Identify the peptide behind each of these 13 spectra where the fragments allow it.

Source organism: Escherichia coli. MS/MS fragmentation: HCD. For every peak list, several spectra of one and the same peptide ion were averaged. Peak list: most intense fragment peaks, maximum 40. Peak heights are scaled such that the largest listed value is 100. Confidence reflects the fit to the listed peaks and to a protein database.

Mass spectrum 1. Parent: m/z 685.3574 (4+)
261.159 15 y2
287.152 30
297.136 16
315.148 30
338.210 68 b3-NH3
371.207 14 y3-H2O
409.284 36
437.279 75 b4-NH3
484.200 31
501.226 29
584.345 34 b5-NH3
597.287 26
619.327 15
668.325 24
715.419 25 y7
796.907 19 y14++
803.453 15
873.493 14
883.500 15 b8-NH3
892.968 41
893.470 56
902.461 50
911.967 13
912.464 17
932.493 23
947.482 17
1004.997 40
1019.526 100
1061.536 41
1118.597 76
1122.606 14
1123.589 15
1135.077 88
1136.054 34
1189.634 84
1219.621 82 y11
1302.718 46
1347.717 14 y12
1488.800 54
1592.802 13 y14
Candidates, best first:
1. QILVFLDAM(+15.99)VMNKPEFMGGVIQNK | 0.85
2. none of these | 0.15
Explained intensity: 26% | Bonds covered: 5 of 23

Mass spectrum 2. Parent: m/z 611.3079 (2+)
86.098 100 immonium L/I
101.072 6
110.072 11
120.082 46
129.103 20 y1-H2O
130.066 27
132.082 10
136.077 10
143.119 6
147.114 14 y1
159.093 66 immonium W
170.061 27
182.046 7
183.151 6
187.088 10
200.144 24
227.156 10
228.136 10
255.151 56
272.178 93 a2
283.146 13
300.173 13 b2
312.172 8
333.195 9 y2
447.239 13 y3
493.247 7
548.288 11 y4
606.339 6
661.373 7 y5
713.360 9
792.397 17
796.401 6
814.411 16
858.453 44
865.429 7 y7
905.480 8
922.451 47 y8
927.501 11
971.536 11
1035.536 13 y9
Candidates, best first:
1. WLGG(+15.99)MLTNWK | 0.99
Explained intensity: 49% | Bonds covered: 8 of 9

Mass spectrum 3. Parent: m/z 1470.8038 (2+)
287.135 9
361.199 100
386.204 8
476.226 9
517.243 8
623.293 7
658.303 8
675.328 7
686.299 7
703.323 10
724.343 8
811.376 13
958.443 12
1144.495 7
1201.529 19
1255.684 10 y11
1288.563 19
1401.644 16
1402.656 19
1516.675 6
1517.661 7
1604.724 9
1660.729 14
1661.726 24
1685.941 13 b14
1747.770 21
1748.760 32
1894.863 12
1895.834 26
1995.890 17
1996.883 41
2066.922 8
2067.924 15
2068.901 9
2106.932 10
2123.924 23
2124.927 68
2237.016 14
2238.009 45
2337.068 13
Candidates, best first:
1. SKPEMLIELFRIEVPEIGEEVIEIK | 0.60
2. none of these | 0.40

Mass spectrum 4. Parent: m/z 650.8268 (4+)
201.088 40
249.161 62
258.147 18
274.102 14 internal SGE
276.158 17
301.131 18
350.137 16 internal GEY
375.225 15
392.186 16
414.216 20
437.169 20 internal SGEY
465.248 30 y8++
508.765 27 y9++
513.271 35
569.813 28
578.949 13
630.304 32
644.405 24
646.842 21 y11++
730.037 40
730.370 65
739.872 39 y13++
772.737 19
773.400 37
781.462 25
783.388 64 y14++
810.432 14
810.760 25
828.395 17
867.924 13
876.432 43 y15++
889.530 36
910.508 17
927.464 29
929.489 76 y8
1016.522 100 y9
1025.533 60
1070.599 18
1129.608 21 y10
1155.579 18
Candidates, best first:
1. IKYLMAEWSGEYISPYAEHGKK | 0.90
Explained intensity: 38% | Bonds covered: 7 of 21

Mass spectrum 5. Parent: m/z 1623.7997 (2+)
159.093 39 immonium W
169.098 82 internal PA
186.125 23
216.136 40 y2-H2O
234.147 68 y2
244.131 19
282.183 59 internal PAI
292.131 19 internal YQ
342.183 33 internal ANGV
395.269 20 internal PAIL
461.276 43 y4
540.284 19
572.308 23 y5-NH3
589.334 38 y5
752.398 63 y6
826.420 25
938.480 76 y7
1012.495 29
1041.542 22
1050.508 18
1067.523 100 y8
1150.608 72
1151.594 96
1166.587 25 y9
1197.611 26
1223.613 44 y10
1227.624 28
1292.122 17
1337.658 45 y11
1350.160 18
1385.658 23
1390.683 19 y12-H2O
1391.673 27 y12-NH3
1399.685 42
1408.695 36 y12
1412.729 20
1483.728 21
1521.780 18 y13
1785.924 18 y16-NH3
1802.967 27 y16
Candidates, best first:
1. PTCVNNVETLC(+57.02)NVPAILANGVEWYQNISK | 0.90
Explained intensity: 65% | Bonds covered: 12 of 28

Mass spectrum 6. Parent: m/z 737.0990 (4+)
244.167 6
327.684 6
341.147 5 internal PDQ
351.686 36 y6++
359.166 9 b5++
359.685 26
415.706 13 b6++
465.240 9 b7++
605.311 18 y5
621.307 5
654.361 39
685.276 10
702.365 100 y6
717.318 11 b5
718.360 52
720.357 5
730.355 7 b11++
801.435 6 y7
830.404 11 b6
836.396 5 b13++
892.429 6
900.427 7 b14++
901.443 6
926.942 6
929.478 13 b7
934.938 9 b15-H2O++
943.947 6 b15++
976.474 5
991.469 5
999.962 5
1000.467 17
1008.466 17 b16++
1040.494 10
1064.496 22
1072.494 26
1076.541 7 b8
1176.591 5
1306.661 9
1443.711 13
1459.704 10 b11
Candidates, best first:
1. MRHYEIVFM(+15.99)VHPDQSEQ(+0.98)VPGMIER | 0.99
Explained intensity: 51% | Bonds covered: 12 of 23

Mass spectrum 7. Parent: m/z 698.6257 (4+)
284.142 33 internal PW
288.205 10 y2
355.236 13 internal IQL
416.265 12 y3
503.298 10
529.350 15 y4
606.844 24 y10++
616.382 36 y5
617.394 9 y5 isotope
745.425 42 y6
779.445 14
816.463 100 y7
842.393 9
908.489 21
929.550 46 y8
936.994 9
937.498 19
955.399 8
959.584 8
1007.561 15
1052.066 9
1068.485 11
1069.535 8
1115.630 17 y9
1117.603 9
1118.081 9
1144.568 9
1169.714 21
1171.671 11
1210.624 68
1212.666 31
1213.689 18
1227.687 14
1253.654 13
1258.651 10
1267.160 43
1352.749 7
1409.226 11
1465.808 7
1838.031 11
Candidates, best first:
1. VVLAIANDSHLM(+15.99)ADLPWIAESIQLR | 0.90
Explained intensity: 45% | Bonds covered: 9 of 24

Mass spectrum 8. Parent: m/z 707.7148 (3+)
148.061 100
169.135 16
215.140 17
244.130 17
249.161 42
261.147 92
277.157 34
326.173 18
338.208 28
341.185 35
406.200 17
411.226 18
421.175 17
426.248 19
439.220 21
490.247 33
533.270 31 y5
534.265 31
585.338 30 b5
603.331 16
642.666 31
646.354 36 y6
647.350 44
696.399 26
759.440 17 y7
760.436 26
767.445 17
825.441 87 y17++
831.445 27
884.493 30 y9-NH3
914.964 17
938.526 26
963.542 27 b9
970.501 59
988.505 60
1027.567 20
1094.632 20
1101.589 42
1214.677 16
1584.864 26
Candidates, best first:
1. VLES(+43.01)LHGALAADAALLSAAER | 0.90
Explained intensity: 20% | Bonds covered: 6 of 20

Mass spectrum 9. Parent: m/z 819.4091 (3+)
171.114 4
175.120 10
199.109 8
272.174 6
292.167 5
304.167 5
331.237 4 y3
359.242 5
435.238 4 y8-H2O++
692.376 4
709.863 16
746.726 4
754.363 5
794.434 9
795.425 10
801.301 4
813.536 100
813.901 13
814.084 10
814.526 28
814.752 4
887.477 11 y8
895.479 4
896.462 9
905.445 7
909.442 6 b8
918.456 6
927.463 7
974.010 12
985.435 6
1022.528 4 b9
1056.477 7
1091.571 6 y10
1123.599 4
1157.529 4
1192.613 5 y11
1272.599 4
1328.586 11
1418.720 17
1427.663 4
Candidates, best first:
1. SDYKSTLNLP(+15.99)ETGFPMRGDLAK | 0.85
2. none of these | 0.15
Explained intensity: 10% | Bonds covered: 6 of 21

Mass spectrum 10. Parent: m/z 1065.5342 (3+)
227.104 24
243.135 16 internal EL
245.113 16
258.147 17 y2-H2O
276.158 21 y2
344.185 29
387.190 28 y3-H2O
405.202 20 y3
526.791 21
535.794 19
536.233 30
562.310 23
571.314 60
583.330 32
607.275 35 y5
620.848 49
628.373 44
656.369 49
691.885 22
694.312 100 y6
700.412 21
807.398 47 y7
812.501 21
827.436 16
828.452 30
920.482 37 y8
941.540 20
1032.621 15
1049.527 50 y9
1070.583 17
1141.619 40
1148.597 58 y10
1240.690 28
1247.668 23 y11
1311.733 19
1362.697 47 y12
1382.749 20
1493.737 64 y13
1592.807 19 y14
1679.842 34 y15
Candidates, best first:
1. SITKDQIIE(+43.99)AVAAMSVMDVVELISAMEEK | 0.99
Explained intensity: 48% | Bonds covered: 13 of 28

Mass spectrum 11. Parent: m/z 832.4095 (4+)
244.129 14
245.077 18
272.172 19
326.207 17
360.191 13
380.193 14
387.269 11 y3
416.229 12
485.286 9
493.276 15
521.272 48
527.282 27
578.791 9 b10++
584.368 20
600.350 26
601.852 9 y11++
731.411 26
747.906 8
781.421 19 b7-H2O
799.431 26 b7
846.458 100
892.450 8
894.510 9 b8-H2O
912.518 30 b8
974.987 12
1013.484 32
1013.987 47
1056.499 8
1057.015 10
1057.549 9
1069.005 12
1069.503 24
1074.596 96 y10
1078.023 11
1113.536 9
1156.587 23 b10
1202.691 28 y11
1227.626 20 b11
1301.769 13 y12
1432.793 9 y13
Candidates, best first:
1. EAIRESLLDEAQGADC(+79.97)LMVKPAGAYLDIVR | 0.90
Explained intensity: 35% | Bonds covered: 9 of 29

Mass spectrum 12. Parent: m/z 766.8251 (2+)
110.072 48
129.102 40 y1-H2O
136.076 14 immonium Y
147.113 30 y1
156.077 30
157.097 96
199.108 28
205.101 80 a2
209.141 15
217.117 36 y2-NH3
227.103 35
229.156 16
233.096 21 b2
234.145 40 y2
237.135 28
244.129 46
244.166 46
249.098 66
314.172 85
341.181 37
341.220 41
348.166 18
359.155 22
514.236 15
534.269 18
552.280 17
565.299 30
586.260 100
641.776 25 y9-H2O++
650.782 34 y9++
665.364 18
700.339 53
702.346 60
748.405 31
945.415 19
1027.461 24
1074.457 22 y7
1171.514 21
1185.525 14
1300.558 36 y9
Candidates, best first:
1. TMPEYC(+305.07)GVISK | 0.90
Explained intensity: 26% | Bonds covered: 4 of 10

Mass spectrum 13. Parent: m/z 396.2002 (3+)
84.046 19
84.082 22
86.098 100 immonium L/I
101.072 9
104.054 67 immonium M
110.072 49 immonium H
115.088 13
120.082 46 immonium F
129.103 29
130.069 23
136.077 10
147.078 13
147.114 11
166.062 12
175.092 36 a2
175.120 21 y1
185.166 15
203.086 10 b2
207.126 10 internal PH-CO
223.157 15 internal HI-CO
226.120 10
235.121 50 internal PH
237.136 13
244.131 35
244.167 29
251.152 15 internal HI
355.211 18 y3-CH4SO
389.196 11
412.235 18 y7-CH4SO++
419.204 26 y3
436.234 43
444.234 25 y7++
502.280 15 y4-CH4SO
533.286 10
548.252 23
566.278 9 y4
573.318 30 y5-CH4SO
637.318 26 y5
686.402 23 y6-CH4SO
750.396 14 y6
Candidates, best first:
1. MAPHIAFPM(+15.99)R | 0.98
Explained intensity: 64% | Bonds covered: 7 of 9